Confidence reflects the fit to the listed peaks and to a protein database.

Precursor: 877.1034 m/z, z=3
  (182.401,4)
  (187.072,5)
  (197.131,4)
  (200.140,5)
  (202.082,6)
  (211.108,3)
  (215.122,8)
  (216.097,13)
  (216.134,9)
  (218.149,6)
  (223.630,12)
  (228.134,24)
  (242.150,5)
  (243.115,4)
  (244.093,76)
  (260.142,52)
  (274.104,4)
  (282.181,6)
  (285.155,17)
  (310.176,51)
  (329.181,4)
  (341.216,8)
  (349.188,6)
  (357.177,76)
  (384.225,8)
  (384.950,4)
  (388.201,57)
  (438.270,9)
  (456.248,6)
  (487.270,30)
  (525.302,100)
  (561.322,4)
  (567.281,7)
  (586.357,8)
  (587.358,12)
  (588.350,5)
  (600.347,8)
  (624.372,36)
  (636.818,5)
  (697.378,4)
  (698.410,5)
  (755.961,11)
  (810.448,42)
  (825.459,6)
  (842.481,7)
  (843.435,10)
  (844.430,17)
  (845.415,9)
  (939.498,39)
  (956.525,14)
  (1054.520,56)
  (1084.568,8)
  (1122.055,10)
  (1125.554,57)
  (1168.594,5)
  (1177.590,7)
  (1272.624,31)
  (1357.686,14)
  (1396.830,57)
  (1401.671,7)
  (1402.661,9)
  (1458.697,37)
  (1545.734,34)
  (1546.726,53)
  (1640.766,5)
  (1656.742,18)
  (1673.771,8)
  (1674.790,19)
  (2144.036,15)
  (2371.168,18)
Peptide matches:
* MKQVLNEIQSGEFADEWVSKYK (near certain, 99%)
Modified residues: none
Elemental formula: C118H181N29O37S
Precursor error: -0.4 ppm
Backbone bonds with an ion: 18 of 21
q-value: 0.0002
Source protein: Ketol-acid reductoisomerase (NADP(+)) (ilvC, A0A060HPS6)
Location: 276-297
Residues the ladder does not order: M1-K2, N6-E7, Y21-K22
Peak identities: 187.07 (internal-GE) | 200.14 (internal-QV-CO) | 216.10 (internal-QS) | 216.13 (internal-SK) | 228.13 (internal-QV) | 242.15 (internal-IQ) | 243.12 (b2-NH3) | 244.09 (internal-NE) | 260.14 (b2) | 274.10 (internal-SGE) | 310.18 (y2) | 329.18 (internal-IQS) | 341.22 (internal-QVL) | 349.19 (b6-NH3²⁺) | 357.18 (internal-LNE) | 388.20 (b3) | 438.27 (y3) | 456.25 (internal-VLNE) | 487.27 (b4) | 525.30 (y4) | 600.35 (b5) | 624.37 (y5) | 636.82 (y10²⁺) | 697.38 (b6-NH3) | 810.45 (y6) | 843.44 (b7) | 939.50 (y7) | 956.53 (b8) | 1054.52 (y8) | 1084.57 (b9) | 1125.55 (y9) | 1272.62 (y10) | 1357.69 (b12) | 1401.67 (y11) | 1458.70 (y12) | 1545.73 (y13) | 1546.73 (y13 isotope) | 1656.74 (y14-NH3) | 1673.77 (y14)

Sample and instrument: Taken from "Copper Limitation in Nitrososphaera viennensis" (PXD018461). The sample was taken from Nitrososphaera viennensis EN76. Recorded for this sample: strain: EN76; material: cells; treatment: copper limitation (TETA chelator); time: 13 days; extract: TRIzol protein extract. Digest: trypsin. These spectra were measured on Q Exactive Plus. These are deconvoluted peaks, so an ion of higher charge, the precursor included, can appear at its 1+ m/z.